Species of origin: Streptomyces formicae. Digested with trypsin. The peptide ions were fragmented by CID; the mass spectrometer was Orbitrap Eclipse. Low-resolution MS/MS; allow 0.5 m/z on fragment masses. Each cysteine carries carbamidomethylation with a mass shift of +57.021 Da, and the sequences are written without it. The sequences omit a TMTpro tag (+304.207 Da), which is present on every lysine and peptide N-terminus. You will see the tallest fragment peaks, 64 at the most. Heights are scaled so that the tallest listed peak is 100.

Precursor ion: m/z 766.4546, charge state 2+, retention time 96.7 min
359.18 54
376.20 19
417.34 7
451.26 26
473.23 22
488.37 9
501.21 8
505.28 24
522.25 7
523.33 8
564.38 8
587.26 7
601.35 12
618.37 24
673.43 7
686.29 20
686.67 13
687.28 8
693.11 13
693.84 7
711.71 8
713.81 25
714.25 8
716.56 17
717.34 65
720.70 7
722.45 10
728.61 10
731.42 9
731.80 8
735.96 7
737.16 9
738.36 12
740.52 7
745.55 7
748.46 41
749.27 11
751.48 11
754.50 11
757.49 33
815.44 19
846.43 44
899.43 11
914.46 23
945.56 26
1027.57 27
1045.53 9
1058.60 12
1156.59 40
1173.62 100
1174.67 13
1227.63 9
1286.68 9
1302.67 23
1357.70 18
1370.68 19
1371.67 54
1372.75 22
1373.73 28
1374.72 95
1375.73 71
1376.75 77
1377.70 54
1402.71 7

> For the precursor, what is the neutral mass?
1530.895 Da. Working: subtract the proton mass 1.00728 from the m/z, then multiply by 2.

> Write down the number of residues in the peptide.
11 amino acid residues.

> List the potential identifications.
1. AELVEVLDLAR (99%)

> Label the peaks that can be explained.
1173.62 = b8, 717.34 = b4, 359.18 = y3, 846.43 = b5, 1156.59 = y10, 757.49 = precursor-H2O++, 1027.57 = y9, 945.56 = b6, 505.28 = b2, 618.37 = b3, 914.46 = y8, 686.29 = y6, 815.44 = y7, 376.20 = b1, 1357.70 = b10, 1174.67 = b8 13C, 1058.60 = b7, 1286.68 = b9, 587.26 = y5

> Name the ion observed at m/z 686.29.
The identity of the m/z 686.29 peak is y6: the last 6 residues (VLDLAR), charge 1+.